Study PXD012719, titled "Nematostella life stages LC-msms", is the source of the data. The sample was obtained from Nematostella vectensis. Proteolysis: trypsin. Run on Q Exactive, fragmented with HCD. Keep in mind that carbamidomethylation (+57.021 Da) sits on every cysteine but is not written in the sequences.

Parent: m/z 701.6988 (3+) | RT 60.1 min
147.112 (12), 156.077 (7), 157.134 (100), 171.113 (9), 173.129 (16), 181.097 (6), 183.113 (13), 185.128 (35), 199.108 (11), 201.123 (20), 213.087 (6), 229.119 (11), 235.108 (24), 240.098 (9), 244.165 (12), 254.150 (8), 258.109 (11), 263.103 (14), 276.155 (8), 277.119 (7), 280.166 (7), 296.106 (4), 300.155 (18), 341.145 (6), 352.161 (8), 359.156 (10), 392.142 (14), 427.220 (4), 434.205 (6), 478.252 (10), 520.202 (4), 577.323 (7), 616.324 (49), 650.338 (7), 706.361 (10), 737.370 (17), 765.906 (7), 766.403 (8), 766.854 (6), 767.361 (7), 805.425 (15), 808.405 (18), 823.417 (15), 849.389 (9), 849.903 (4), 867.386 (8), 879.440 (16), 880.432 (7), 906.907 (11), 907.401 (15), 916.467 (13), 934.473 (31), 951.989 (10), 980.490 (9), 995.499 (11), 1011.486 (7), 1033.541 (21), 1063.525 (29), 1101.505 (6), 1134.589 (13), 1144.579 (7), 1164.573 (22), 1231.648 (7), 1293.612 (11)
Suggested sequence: LSASVDGIIHVSDANDHKPK, probability 90%
Modifications: none
Monoisotopic mass: 2102.0756 Da
Mass error: -0.5 ppm
Bonds covered: 8 of 19
Assigned peaks: 147.11: y(1); 244.17: y(2); 1011.49: y(9); 765.91: y(14)^2; 823.42: y(15)^2; 916.47: y(17)^2; 951.99: y(18)^2; 995.50: y(19)^2; 201.12: b(2); 183.11: b(2)-18; 254.15: b(3)-18; 173.13: a(2); 766.40: y(14)^2 iso1
Another precursor seems to contribute: GNPTVEVEVTTEK (2+), giving 276.16: y(2); 478.25: y(4); 577.32: y(5); 706.36: y(6); 805.43: y(7); 934.47: y(8); 1033.54: y(9); 1134.59: y(10); 1231.65: y(11)